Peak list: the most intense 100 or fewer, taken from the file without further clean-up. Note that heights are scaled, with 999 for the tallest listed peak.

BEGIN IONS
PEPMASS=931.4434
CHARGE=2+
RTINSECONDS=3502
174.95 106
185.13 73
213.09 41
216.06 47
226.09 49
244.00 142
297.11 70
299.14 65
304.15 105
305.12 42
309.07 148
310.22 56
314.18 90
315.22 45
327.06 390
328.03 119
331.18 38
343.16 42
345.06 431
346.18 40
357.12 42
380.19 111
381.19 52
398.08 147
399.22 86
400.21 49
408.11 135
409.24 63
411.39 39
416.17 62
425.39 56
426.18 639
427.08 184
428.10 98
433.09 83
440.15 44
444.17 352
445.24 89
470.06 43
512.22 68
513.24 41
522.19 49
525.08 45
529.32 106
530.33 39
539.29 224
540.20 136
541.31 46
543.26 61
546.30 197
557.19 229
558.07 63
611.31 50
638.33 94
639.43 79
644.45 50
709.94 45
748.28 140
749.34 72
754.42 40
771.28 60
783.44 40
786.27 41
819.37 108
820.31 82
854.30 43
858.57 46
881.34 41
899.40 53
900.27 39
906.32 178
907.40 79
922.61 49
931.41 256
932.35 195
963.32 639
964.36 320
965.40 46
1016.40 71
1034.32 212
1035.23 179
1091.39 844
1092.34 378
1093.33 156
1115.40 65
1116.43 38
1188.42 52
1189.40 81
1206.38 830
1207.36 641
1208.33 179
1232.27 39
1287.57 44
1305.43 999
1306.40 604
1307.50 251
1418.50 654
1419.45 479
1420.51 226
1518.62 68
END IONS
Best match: ENTVIVN[Deamidated]GAGSASDIEER (near certain)
Formula: C75H124N22O33
Cleavages seen: 14 of 17
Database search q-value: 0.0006
Organism: Filifactor alocis
Order taken from the database: E1-N2, S13-I15
Peak labels: 174.95 y(1) | 216.06 a(2) | 226.09 b(2)-H2O | 244.00 b(2) | 304.15 y(2) | 327.06 b(3)-H2O | 345.06 b(3) | 426.18 b(4)-H2O | 433.09 y(3) | 444.17 b(4) | 445.24 b(4) M+1 | 539.29 b(5)-H2O | 546.30 y(4) or y(11)++ | 557.19 b(5) | 558.07 b(5) M+1 | 638.33 b(6)-H2O | 709.94 y(14)++ | 748.28 y(6) | 749.34 y(6) M+1 | 771.28 b(7) | 819.37 y(7) | 881.34 b(9)-H2O | 899.40 b(9) | 900.27 b(9) M+1 | 906.32 y(8) | 907.40 y(8) M+1 | 963.32 y(9) | 964.36 y(9) M+1 | 1016.40 y(10)-H2O | 1034.32 y(10) | 1091.39 y(11) | 1092.34 y(11) M+1 | 1188.42 y(12)-H2O | 1189.40 y(12)-NH3 | 1206.38 y(12) | 1207.36 y(12) M+1 | 1287.57 y(13)-H2O | 1305.43 y(13) | 1306.40 y(13) M+1 | 1418.50 y(14) | 1419.45 y(14) M+1

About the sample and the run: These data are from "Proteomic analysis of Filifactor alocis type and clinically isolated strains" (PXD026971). Organism: Filifactor alocis. Conditions of this sample: material: cells; medium: fastidious anaerobe agar; time: 3 days; extract: tryptic digest (PreOmics iST). Proteins were subjected to digestion with trypsin. These are HCD spectra acquired on Orbitrap Fusion. Expect fragment mass errors of up to 0.5 m/z.